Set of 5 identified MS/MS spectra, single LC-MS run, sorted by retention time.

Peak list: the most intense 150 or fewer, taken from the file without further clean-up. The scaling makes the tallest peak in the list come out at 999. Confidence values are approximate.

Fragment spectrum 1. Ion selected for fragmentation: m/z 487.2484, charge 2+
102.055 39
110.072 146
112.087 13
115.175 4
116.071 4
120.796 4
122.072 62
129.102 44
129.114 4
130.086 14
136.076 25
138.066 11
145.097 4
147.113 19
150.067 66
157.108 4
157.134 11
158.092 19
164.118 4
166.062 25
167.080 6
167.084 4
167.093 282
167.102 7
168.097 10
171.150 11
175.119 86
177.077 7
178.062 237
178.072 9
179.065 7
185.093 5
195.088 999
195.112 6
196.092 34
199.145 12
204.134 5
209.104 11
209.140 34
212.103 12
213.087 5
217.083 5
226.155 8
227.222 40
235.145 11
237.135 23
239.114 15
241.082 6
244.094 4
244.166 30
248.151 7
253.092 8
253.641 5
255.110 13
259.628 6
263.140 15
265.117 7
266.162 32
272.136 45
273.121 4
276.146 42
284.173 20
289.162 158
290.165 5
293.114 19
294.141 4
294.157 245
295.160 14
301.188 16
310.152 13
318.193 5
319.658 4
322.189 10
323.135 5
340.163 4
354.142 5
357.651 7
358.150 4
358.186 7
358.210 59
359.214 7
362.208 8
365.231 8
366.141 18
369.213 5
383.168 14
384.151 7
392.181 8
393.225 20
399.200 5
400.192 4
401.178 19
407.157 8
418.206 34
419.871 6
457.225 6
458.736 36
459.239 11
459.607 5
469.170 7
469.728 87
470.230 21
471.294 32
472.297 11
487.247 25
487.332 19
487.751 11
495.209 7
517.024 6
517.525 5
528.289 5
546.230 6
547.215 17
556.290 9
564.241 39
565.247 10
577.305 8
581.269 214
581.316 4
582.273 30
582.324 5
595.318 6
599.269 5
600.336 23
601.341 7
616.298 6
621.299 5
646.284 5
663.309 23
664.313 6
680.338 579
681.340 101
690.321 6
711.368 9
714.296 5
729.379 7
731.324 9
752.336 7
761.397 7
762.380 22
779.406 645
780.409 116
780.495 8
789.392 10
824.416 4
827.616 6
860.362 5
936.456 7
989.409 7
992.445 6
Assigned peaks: imm E at 102.055, imm H at 110.072, imm R-NH3 at 112.087, imm R at 129.114, imm Y at 136.076, y1-H2O at 157.108, y1-NH3 at 158.092, a2 at 167.093, a2 M+1 at 168.097, int. VV-CO at 171.150, y1 at 175.119, b2-H2O at 177.077, b2 at 195.088, b2 M+1 at 196.092, int. VV at 199.145, int. HV-CO at 209.140, int. VY-CO at 235.145, int. HV at 237.135, int. EN at 244.094, int. VY at 263.140, int. YE-CO at 265.117, a3 at 266.162, y2-NH3 at 272.136, b3-H2O at 276.146, y2 at 289.162, y2 M+1 at 290.165, int. YE at 293.114, b3 at 294.157, b3 M+1 at 295.160, int. VVY at 362.208, a4 at 365.231, int. VYE at 392.181, b4 at 393.225, b7 2+ at 400.192, y3-NH3 at 401.178, int. YEN at 407.157, y3 at 418.206, y7 2+ at 458.736, y7 2+ M+1 at 459.239, prec 2+ at 487.247, prec 2+ M+1 at 487.751, b5 at 556.290, y4-NH3 at 564.241, y4-NH3 M+1 at 565.247, y4 at 581.269, y4 M+1 at 582.273, y5-NH3 at 663.309, y5-NH3 M+1 at 664.313, y5 at 680.338, y5 M+1 at 681.340, y6-H2O at 761.397, y6-NH3 at 762.380, y6 at 779.406, y6 M+1 at 780.409
First choice: GHVVYENR (99%)
Modified residues: none
Backbone bonds with an ion: 7 of 7

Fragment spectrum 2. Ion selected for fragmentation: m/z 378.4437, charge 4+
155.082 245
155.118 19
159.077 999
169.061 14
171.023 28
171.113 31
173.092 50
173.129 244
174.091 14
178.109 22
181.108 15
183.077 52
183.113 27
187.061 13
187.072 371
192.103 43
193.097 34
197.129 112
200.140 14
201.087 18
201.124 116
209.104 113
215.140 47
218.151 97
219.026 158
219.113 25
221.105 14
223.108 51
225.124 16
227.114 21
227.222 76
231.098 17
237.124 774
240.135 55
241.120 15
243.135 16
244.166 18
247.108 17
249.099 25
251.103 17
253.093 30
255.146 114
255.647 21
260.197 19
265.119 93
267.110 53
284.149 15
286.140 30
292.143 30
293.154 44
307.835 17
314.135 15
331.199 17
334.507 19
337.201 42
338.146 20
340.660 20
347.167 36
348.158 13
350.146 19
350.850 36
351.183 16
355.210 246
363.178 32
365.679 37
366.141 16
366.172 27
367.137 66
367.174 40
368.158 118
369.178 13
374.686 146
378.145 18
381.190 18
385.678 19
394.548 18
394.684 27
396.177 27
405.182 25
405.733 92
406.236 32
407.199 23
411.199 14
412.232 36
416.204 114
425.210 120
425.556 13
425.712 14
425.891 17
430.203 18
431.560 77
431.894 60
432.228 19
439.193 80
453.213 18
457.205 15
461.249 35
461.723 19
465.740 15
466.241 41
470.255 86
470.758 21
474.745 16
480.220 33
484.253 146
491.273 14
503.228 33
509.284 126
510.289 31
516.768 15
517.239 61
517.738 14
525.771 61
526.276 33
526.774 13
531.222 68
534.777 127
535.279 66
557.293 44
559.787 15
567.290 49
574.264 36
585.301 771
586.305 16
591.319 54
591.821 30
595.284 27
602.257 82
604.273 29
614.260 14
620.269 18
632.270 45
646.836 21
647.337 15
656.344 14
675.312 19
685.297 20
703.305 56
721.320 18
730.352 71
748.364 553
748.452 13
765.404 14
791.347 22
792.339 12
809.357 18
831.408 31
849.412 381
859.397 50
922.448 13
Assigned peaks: a2 at 173.092, b2-H2O at 183.077, b2 at 201.087, y2 at 260.197, y5 2+ at 337.201, y9 3+ at 394.548, y6 2+ at 405.733, y6 2+ M+1 at 406.236, y7 2+ at 470.255, y7 2+ M+1 at 470.758, y8-H2O 2+ at 525.771, y8-H2O 2+ M+1 at 526.276, y8-H2O 2+ M+2 at 526.774, y8 2+ at 534.777, y8 2+ M+1 at 535.279, y9 2+ at 591.319, y9 2+ M+1 at 591.821, y10-H2O 2+ at 646.836, y10-H2O 2+ M+1 at 647.337
First choice: EAELEEHREQIK (90%)
Modified residues: none
Backbone bonds with an ion: 7 of 11
Source protein: Eukaryotic translation initiation factor 4 gamma 1a isoform X1 (eif4g1a, A0A8M3B020)
Protein positions: 1031-1042

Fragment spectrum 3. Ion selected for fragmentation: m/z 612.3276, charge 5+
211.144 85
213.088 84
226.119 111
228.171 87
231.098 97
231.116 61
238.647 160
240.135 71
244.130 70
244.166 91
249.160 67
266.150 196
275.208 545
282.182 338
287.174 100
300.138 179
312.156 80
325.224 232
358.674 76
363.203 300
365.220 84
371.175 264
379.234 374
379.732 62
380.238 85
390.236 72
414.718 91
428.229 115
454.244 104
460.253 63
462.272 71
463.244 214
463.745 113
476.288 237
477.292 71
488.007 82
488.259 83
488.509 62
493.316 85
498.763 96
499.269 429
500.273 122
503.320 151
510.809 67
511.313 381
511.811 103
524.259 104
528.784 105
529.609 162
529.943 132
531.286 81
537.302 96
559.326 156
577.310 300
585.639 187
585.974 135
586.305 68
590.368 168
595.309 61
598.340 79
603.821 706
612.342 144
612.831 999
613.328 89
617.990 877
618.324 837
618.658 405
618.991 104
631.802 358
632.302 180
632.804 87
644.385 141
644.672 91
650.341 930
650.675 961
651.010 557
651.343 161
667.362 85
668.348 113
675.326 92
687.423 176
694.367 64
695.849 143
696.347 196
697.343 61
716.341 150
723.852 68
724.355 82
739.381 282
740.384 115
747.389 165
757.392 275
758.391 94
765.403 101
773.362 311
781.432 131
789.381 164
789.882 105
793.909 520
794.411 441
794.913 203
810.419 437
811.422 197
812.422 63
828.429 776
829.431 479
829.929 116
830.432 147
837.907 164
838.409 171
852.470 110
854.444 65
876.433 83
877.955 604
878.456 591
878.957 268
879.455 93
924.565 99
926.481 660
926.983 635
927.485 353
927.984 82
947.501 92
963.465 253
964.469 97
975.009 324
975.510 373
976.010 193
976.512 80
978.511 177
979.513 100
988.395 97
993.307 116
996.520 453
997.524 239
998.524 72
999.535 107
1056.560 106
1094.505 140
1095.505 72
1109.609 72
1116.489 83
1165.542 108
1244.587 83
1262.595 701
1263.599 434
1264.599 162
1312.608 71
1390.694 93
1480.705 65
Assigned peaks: int. LP at 211.144, b2-H2O at 213.088, int. VK at 228.171, b2 at 231.098, int. AAP at 240.135, int. DK at 244.130, int. PPA at 266.150, y2 at 275.208, int. PAL at 282.182, int. PMA at 300.138, b3-H2O at 312.156, int. VKP at 325.224, int. PPPA at 363.203, int. PAPV at 365.220, int. PMAA at 371.175, int. PALP at 379.234, int. PALP M+1 at 380.238, y3 at 390.236, b8 2+ at 414.718, b9-H2O 2+ at 454.244, int. PPAPV at 462.272, b9 2+ at 463.244, b9 2+ M+1 at 463.745, int. PALPP at 476.288, int. PALPP M+1 at 477.292, int. PAPVK at 493.316, b10 2+ at 498.763, y4 at 503.320, y14 3+ at 529.609, y14 3+ M+1 at 529.943, b5-H2O at 537.302, int. PPPAPV at 559.326, y16 3+ at 585.639, y16 3+ M+1 at 585.974, y16 3+ M+2 at 586.305, int. PPAPVK at 590.368, y17 3+ at 617.990, y17 3+ M+1 at 618.324, y17 3+ M+2 at 618.658, y17 3+ M+3 at 618.991, y11 2+ at 631.802, y11 2+ M+1 at 632.302, y11 2+ M+2 at 632.804, y18 3+ at 650.341, y18 3+ M+1 at 650.675, y18 3+ M+2 at 651.010, y18 3+ M+3 at 651.343, b6-H2O at 668.348, y12 2+ at 695.849, y12 2+ M+1 at 696.347, b7-H2O at 739.381, b7-H2O M+1 at 740.384, y6 at 747.389, b7 at 757.392, b7 M+1 at 758.391, y14 2+ at 793.909, y14 2+ M+1 at 794.411, y14 2+ M+2 at 794.913, b8-H2O at 810.419, b8-H2O M+1 at 811.422, b8-H2O M+2 at 812.422, b8 at 828.429, b8 M+1 at 829.431, b8 M+2 at 830.432, y7 at 876.433, y16 2+ at 877.955, y16 2+ M+1 at 878.456, y16 2+ M+2 at 878.957, y16 2+ M+3 at 879.455, y17 2+ at 926.481, y17 2+ M+1 at 926.983, y17 2+ M+2 at 927.485, y17 2+ M+3 at 927.984, y8 at 963.465, y8 M+1 at 964.469, y18 2+ at 975.009, y18 2+ M+1 at 975.510, y18 2+ M+2 at 976.010, y18 2+ M+3 at 976.512, b10-H2O at 978.511, b10-H2O M+1 at 979.513, b10 at 996.520, b10 M+1 at 997.524, b10 M+2 at 998.524, y9 at 1094.505, y9 M+1 at 1095.505, b11 at 1109.609, y10 at 1165.542, y11-H2O at 1244.587, y11 at 1262.595, y11 M+1 at 1263.599, y11 M+2 at 1264.599, y12 at 1390.694
First choice: ETVKPMAAPALPPPAPVKPAMSEEDLDKK (99%)
Modified residues: none
Backbone bonds with an ion: 19 of 28
Source protein: Eukaryotic translation initiation factor 4 gamma 1a isoform X1 (eif4g1a, A0A8M3B020)
Protein positions: 1258-1286
Likely interfering peptide: APGFAHLAGLDR/2 at m/z 612.83, with b3 at 226.119, y4 at 460.253, y5 at 531.286, b7 at 694.367, b8 at 765.403, y7 at 781.432, y8 at 852.470, y9 at 999.535, y10 at 1056.560

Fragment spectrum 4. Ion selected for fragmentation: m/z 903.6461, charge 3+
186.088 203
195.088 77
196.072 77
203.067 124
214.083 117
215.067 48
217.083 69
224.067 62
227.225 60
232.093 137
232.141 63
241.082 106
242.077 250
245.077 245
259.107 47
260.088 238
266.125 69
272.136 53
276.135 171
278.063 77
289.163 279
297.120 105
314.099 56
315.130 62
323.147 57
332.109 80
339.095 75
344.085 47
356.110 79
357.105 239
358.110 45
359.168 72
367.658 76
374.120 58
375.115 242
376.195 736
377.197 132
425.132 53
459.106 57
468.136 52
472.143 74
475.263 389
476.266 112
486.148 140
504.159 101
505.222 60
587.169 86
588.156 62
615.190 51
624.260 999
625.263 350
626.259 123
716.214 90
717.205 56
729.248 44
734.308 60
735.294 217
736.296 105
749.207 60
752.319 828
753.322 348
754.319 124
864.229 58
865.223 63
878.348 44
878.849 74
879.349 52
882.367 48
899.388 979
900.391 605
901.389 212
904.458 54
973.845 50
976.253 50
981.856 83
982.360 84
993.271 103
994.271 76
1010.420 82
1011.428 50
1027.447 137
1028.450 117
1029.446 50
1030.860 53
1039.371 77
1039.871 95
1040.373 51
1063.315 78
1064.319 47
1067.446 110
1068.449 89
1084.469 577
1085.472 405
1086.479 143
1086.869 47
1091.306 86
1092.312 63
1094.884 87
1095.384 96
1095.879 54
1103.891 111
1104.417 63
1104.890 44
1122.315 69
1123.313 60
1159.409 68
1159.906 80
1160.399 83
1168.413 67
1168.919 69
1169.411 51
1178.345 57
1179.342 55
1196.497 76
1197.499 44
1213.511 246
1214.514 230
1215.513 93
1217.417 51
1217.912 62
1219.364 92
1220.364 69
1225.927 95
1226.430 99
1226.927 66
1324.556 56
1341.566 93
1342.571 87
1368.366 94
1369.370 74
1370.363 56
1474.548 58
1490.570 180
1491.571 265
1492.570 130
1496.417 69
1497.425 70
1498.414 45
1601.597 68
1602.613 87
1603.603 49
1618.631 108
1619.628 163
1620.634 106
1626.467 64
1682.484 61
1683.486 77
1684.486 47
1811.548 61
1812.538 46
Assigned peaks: int. GQ at 186.088, int. GH at 195.088, int. SD at 203.067, int. DE-CO at 217.083, a3 at 232.093, y2 at 232.141, b3-H2O at 242.077, int. DE at 245.077, b3 at 260.088, int. HQ at 266.125, y3-NH3 at 272.136, int. QF at 276.135, int. QC[+45.9877] at 278.063, y3 at 289.163, int. QEG-H2O at 297.120, int. SDE-H2O at 314.099, int. QEG at 315.130, int. GHQ at 323.147, int. SDE at 332.109, int. C[+45.9877]GH at 344.085, int. DEE-H2O at 356.110, b4-H2O at 357.105, b4-H2O M+1 at 358.110, y4-NH3 at 359.168, y7-H2O 2+ at 367.658, int. DEE at 374.120, b4 at 375.115, y4 at 376.195, y4 M+1 at 377.197, int. FQC[+45.9877] at 425.132, int. C[+45.9877]GHQ at 472.143, y5 at 475.263, y5 M+1 at 476.266, b5-H2O at 486.148, b5 at 504.159, y9-H2O 2+ at 505.222, b6-H2O at 615.190, y6 at 624.260, y6 M+1 at 625.263, y7-H2O at 734.308, y7-NH3 at 735.294, y7-NH3 M+1 at 736.296, y7 at 752.319, y7 M+1 at 753.322, y7 M+2 at 754.319, y15 2+ at 878.348, y15 2+ M+1 at 878.849, y15 2+ M+2 at 879.349, y8-NH3 at 882.367, y8 at 899.388, y8 M+1 at 900.391, y8 M+2 at 901.389, y9-NH3 at 1010.420, y9-NH3 M+1 at 1011.428, y9 at 1027.447, y9 M+1 at 1028.450, y9 M+2 at 1029.446, a10 at 1063.315, a10 M+1 at 1064.319, y10-NH3 at 1067.446, y10-NH3 M+1 at 1068.449, y10 at 1084.469, y10 M+1 at 1085.472, y10 M+2 at 1086.479, b10 at 1091.306, b10 M+1 at 1092.312, y19-NH3 2+ at 1094.884, y19-NH3 2+ M+1 at 1095.384, y19-NH3 2+ M+2 at 1095.879, y20-NH3 2+ at 1159.409, y20-NH3 2+ M+1 at 1159.906, y20-NH3 2+ M+2 at 1160.399, y11 at 1213.511, y11 M+1 at 1214.514, y11 M+2 at 1215.513, b11 at 1219.364, b11 M+1 at 1220.364, y12 at 1341.566, y12 M+1 at 1342.571, b12 at 1368.366, b12 M+1 at 1369.370, b12 M+2 at 1370.363, y13 at 1490.570, y13 M+1 at 1491.571, y13 M+2 at 1492.570, b13 at 1496.417, b13 M+1 at 1497.425, y14-NH3 at 1601.597, y14-NH3 M+1 at 1602.613, y14-NH3 M+2 at 1603.603, y14 at 1618.631, y14 M+1 at 1619.628, y14 M+2 at 1620.634, b15 at 1682.484, b15 M+1 at 1683.486, b15 M+2 at 1684.486
First choice: DGSDEEDC[+45.9877]GHQC[+45.9877]QEGQFQC[+45.9877]VSGGR (90%)
Source protein: Uncharacterized protein si:dkey-88l16.3 isoform X1 (si:dkey-88l16.3, A0AC58GLH5)
Protein positions: 1857-1880

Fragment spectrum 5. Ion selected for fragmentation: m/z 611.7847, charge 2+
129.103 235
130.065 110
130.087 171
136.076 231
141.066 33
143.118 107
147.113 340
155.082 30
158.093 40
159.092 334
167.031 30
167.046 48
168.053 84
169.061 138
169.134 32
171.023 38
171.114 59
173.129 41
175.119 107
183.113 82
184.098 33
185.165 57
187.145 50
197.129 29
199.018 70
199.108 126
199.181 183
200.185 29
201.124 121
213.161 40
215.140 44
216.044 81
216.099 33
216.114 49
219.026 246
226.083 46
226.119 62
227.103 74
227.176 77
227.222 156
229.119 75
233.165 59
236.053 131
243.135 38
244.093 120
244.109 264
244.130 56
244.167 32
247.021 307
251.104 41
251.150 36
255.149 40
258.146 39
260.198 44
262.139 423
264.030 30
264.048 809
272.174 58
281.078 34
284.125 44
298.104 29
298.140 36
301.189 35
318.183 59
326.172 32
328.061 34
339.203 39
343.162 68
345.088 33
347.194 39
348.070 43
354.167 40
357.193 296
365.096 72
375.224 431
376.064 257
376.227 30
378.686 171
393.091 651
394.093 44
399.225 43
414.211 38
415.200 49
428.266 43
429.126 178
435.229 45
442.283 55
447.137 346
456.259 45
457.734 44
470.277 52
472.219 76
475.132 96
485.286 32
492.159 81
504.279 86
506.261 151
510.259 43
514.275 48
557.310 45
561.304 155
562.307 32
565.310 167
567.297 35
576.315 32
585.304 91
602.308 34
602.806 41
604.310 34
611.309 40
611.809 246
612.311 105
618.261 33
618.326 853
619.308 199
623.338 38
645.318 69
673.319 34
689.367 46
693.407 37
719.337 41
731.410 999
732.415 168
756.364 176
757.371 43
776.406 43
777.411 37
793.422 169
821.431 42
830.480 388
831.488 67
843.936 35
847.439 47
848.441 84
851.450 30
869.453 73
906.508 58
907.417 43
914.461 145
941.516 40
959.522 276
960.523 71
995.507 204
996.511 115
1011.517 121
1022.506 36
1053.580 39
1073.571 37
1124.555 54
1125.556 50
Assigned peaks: y1-H2O at 129.103, y1-NH3 at 130.087, int. IG-CO at 143.118, y1 at 147.113, imm W at 159.092, int. IG at 171.114, int. VI-CO at 185.165, int. EV-CO at 201.124, int. VI at 213.161, int. NE-CO at 216.099, int. GW-CO at 216.114, int. NE-H2O at 226.083, int. EV at 229.119, a2 at 236.053, int. NE at 244.093, int. GW at 244.109, y2-H2O at 244.130, b2-NH3 at 247.021, y2 at 262.139, b2 at 264.048, int. NEV at 343.162, int. IGW at 357.193, a3 at 365.096, y3 at 375.224, b3-NH3 at 376.064, y3 M+1 at 376.227, b3 at 393.091, b3 M+1 at 394.093, int. EVIG at 399.225, int. WLD at 415.200, int. VIGW at 456.259, int. IGWL at 470.277, int. GWLD at 472.219, b4-NH3 at 475.132, b4 at 492.159, y4 at 561.304, y4 M+1 at 562.307, y5 at 618.326, y6 at 731.410, y6 M+1 at 732.415, y7 at 830.480, y7 M+1 at 831.488, y8-H2O at 941.516, y8 at 959.522, y8 M+1 at 960.523, y9 at 1073.571
First choice: C[+45.9877]NEVIGWLDK (90%)
Source protein: Heat shock cognate 71 kDa protein (hspa8, Q90473)
Protein positions: 574-583

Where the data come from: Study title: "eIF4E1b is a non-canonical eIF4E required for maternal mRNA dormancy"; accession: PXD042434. Taxonomy: Danio rerio. Digestion was done with trypsin. Fragmentation mode: HCD.